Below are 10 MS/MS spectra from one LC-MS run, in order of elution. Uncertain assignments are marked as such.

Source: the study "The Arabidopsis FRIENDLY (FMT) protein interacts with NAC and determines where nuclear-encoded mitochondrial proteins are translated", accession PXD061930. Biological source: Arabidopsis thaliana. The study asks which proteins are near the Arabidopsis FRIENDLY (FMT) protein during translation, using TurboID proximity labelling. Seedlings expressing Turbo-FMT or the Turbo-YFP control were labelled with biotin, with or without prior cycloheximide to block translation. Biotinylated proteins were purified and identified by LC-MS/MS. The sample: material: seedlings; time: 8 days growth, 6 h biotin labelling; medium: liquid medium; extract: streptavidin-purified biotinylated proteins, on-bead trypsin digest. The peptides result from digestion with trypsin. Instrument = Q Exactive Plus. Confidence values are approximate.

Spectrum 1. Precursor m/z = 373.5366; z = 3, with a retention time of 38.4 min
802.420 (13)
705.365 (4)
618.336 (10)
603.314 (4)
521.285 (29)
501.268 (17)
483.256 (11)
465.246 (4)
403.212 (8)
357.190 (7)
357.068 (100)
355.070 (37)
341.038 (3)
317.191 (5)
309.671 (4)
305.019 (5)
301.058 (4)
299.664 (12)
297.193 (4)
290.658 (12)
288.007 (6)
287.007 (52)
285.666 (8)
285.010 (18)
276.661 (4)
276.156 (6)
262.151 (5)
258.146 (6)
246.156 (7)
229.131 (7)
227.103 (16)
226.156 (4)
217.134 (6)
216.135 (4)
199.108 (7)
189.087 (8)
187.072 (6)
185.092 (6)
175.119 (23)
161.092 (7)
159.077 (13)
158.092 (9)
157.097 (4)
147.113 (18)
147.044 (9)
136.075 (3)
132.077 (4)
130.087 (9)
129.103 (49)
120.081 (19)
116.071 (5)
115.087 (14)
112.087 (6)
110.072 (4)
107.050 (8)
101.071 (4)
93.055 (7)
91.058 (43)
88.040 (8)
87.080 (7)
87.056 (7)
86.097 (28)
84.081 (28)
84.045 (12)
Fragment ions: 175.12 -> y1, 246.16 -> y2, 317.19 -> y3, 521.29 -> y5, 618.34 -> y6, 309.67 -> y6++, 705.37 -> y7, 189.09 -> b2, 501.27 -> b5, 299.66 -> b6++, 802.42 -> b8, 158.09 -> y1-NH3, 229.13 -> y2-NH3, 357.19 -> y4-NH3, 199.11 -> b4-NH3++, 483.26 -> b5-H2O, 290.66 -> b6-H2O++, 161.09 -> a2, 84.08 -> imm K-NH3, 112.09 -> imm R-NH3, 120.08 -> imm F
Matches: {"TSKPSPFGAAR": 0.99}

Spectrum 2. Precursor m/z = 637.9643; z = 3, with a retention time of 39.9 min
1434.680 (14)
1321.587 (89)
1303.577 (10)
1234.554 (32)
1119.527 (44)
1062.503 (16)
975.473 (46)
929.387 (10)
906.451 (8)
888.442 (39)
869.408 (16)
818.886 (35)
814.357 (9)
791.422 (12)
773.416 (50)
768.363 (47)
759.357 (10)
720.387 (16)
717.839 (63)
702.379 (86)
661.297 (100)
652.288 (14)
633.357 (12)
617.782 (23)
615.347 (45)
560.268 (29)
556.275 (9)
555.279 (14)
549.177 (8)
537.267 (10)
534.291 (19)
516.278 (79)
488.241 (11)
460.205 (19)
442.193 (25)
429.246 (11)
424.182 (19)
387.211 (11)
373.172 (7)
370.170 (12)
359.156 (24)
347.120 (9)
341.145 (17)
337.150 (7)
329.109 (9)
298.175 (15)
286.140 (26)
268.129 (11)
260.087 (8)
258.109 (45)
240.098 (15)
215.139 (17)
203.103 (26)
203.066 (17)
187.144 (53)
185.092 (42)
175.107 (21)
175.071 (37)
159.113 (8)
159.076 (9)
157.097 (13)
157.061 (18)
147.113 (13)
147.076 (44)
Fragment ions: nothing assigned
Matches: no confident match

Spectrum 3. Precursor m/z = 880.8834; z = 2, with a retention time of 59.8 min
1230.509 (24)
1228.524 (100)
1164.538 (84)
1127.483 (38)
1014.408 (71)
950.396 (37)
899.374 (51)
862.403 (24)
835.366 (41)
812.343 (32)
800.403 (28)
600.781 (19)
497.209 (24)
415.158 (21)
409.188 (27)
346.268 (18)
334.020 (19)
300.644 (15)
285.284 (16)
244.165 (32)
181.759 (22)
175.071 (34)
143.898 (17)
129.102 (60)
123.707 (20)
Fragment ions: 409.19 -> y3, 812.34 -> y7, 899.37 -> y8, 1014.41 -> y9, 1127.48 -> y10, 1228.52 -> y11, 175.07 -> b2, 1164.54 -> y11-CH4SO, 415.16 -> b5-H2O
Matches: {"SSGNSVTLDSGSQMSM(ox)R picked at isotope +1": 0.85, "SSGNSVTLDSGSQM(ox)SMR picked at isotope +1": 0.05}
Localization is not certain.

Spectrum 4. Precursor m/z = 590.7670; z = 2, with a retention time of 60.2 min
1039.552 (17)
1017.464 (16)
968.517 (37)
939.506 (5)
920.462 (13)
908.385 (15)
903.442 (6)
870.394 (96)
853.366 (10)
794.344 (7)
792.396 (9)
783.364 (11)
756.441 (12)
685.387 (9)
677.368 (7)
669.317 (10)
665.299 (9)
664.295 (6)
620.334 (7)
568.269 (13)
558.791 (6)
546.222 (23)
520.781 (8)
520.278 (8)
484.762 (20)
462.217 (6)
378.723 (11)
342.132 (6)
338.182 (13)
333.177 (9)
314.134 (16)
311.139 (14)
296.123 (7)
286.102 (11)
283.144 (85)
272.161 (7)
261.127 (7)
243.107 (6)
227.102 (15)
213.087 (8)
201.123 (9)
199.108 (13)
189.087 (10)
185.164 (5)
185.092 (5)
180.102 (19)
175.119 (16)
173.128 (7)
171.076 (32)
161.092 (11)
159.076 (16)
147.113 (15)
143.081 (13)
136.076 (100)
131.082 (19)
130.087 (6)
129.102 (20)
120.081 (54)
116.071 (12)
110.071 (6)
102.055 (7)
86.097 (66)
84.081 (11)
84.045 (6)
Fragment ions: 175.12 -> y1, 338.18 -> y2, 568.27 -> y4, 669.32 -> y5, 783.36 -> y6, 870.39 -> y7, 1017.46 -> y8, 311.14 -> b2, 853.37 -> y7-NH3, 283.14 -> a2, 84.05 -> imm E-H2O, 102.06 -> imm E, 120.08 -> imm F, 136.08 -> imm Y
Matches: {"YFSNTTEYR": 0.99}

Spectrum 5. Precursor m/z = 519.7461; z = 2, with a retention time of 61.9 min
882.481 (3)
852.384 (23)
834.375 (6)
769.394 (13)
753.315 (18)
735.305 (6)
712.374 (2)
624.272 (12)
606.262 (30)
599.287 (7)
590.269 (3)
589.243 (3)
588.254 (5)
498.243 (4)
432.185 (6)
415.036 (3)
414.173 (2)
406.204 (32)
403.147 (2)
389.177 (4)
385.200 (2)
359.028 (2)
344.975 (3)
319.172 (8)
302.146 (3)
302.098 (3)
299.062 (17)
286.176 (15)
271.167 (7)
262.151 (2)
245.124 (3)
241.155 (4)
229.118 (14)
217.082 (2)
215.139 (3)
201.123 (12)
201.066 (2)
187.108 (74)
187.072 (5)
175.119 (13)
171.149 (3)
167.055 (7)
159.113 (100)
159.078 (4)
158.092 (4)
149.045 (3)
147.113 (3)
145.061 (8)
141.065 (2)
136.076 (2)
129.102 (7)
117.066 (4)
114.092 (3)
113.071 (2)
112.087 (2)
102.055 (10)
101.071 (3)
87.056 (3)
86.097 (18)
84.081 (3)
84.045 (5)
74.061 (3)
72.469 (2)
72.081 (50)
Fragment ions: 175.12 -> y1, 262.15 -> y2, 319.17 -> y3, 406.20 -> y4, 624.27 -> y5, 753.32 -> y6, 852.38 -> y7, 187.11 -> b2, 286.18 -> b3, 158.09 -> y1-NH3, 245.12 -> y2-NH3, 302.15 -> y3-NH3, 389.18 -> y4-NH3, 606.26 -> y5-H2O, 735.31 -> y6-H2O, 834.38 -> y7-H2O, 159.11 -> a2, 117.07 -> internal SG-CO, 145.06 -> internal SG, 201.12 -> internal VE-CO, 229.12 -> internal VE, 72.08 -> imm V, 84.05 -> imm E-H2O, 102.06 -> imm E, 112.09 -> imm R-NH3
Matches: {"SVVEW(diox)SGSR": 0.90}

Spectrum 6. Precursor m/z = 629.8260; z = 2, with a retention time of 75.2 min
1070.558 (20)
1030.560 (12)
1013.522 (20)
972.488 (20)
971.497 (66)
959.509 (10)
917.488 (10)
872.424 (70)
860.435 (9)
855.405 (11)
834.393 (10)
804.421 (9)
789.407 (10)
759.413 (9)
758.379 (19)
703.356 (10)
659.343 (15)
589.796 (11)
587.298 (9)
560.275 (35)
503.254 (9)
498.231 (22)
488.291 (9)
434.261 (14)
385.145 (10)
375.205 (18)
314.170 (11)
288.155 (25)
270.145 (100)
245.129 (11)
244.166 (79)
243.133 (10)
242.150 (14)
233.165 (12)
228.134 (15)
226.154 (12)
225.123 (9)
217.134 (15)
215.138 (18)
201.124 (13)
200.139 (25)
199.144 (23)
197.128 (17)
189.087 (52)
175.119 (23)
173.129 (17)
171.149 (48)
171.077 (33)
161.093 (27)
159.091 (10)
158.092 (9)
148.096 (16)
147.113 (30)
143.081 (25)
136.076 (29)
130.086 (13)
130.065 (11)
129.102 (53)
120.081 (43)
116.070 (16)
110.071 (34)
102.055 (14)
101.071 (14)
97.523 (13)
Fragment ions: nothing assigned
Matches: no reliable match

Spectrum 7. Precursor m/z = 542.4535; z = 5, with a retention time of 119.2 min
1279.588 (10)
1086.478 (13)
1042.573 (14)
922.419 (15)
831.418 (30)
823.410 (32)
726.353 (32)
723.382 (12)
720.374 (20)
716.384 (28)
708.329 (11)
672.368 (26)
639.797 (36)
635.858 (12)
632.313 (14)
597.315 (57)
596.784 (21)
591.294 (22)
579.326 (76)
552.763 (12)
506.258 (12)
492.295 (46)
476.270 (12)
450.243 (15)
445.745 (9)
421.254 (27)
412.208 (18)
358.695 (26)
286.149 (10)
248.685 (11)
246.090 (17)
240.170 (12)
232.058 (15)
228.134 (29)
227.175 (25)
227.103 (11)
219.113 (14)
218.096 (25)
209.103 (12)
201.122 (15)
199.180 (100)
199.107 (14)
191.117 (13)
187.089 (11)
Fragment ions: 421.25 -> y3, 492.30 -> y4, 579.33 -> y5, 716.38 -> y6, 358.70 -> y6++, 831.42 -> y7, 552.76 -> y9++, 639.80 -> y11++, 708.33 -> y12++, 227.18 -> b2, 199.18 -> a2, 191.12 -> internal AF-CO, 209.10 -> internal AH, 218.10 -> internal NM-CO, 219.11 -> internal AF, 228.13 -> internal LN, 246.09 -> internal NM
Matches: {"ILNMSDFRDEAHSSSWDHSAFVR picked at isotope +1": 0.90}

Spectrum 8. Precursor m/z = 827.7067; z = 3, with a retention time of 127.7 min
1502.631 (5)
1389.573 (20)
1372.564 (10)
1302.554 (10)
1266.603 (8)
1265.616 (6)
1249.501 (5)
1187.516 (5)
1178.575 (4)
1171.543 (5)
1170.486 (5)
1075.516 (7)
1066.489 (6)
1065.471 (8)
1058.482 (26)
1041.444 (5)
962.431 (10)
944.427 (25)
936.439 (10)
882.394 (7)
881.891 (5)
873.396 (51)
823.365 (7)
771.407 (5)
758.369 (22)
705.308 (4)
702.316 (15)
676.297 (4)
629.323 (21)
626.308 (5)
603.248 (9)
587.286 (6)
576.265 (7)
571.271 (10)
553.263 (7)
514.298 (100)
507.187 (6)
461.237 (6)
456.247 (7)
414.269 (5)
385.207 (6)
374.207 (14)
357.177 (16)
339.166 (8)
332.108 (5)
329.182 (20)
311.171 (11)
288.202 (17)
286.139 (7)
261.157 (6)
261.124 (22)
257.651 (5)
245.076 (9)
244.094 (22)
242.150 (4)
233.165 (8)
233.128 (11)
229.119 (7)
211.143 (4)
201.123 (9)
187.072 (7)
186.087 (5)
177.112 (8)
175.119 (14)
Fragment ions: 175.12 -> y1, 288.20 -> y2, 514.30 -> y4, 257.65 -> y4++, 629.32 -> y5, 758.37 -> y6, 873.40 -> y7, 944.43 -> y8, 1058.48 -> y9, 1187.52 -> y10, 1302.55 -> y11, 1389.57 -> y12, 881.89 -> y15++, 187.07 -> b2, 244.09 -> b3, 357.18 -> b4, 456.25 -> b5, 571.27 -> b6, 1041.44 -> y9-NH3, 1170.49 -> y10-NH3, 1372.56 -> y12-NH3, 339.17 -> b4-H2O, 553.26 -> b6-H2O, 329.18 -> a4, 186.09 -> internal NA, 201.12 -> internal IS, 233.13 -> internal PY-CO, 245.08 -> internal DE, 261.12 -> internal PY, 286.14 -> internal DGL, 332.11 -> internal SDE, 374.21 -> internal PYI, 385.21 -> internal DGLV, 461.24 -> internal PYIS, 576.27 -> internal PYISD, 705.31 -> internal PYISDE, 882.39 -> y15++ isotope
Matches: {"ADGLVDM(ox)PYISDENADEDPEIR picked at isotope +1": 0.85}

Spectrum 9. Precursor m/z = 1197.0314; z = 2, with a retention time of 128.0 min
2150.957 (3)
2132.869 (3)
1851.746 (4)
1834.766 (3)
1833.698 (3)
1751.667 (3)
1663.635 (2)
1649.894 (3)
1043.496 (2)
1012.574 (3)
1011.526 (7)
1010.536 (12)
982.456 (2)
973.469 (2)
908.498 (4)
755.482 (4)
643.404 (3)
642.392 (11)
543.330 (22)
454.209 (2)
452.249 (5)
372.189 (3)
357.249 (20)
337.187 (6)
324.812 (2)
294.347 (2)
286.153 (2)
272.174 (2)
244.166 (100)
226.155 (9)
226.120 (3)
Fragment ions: 244.17 -> y2, 357.25 -> y3, 1851.75 -> y17, 226.16 -> y2-H2O, 1833.70 -> y17-H2O
Matches: {"RPSSIPPDSSSSDDESDM(ox)ELPK picked at isotope +1": 0.55}

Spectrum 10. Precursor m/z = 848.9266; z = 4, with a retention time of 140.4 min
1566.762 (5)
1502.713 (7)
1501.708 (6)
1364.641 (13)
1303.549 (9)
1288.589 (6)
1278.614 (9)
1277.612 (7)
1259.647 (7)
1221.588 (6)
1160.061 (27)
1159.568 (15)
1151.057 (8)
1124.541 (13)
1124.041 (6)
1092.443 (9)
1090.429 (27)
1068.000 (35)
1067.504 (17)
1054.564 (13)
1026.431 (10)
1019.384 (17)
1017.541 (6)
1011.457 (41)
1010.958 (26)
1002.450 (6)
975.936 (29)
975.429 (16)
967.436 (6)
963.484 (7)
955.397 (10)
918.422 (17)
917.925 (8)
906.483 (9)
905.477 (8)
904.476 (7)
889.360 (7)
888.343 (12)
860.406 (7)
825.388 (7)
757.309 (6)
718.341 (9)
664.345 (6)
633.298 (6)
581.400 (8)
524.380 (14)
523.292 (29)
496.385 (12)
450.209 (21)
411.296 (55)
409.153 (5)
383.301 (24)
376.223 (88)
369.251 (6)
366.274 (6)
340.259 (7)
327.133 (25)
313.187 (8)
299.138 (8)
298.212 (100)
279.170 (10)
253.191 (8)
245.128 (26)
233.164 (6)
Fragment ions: 757.31 -> y6, 888.34 -> y7, 1019.38 -> y8, 1090.43 -> y9, 1303.55 -> y11, 1010.96 -> y18++, 298.21 -> b3, 411.30 -> b4, 524.38 -> b5, 581.40 -> b6, 955.40 -> y8-CH4SO, 1026.43 -> y9-CH4SO, 1002.45 -> y18-NH3++, 383.30 -> a4, 496.39 -> a5, 340.26 -> internal LLL, 1011.46 -> y18++ isotope
Matches: {"ALLLLGLSSGPDHPDVAATFINVAMMYQDM(ox)GK picked at isotope +1": 0.45, "ALLLLGLSSGPDHPDVAATFINVAMM(ox)YQDMGK picked at isotope +1": 0.40, "ALLLLGLSSGPDHPDVAATFINVAM(ox)MYQDMGK picked at isotope +1": 0.05}
Localization is not certain.